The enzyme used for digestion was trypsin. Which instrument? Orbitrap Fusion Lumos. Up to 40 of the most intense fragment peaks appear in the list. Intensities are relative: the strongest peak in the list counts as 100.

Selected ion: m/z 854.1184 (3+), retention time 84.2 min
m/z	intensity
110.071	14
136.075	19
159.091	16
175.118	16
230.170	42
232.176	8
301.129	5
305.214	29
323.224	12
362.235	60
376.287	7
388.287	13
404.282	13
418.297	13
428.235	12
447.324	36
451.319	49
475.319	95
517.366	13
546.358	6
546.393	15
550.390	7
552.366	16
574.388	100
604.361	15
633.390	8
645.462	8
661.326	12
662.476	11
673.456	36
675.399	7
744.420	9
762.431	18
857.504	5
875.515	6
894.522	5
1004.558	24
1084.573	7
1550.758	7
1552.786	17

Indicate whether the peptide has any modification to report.
Yes. Modification entry: a TMTpro tag on the N-terminus and a TMTpro tag on K17.

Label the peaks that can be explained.
451.319 = y1 +K[TMTpro], 550.390 = y2 +V, 418.297 = b1 +[TMTpro]-L, 546.358 = b2 +Q, 675.399 = b3 +E, 762.431 = b4 +S, 875.515 = b5 +I, 1004.558 = b6 +E, 744.420 = b4-H2O, 857.504 = b5-H2O, 136.075 = Imm-Y, 305.214 = intact tag

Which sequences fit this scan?
[TMTpro]-LQESIEYEDLGNNNSVK[TMTpro]
ID confidence: 0.99
Not ruled out: n/a

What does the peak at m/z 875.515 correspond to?
Peak at m/z 875.515, assigned b5: the first 5 residues (LQESI), charge 1+.

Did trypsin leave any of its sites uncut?
Missed sites: 0.

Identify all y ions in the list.
y1 and y2.

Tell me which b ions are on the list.
b1, b2, b3, b4, b5 and b6.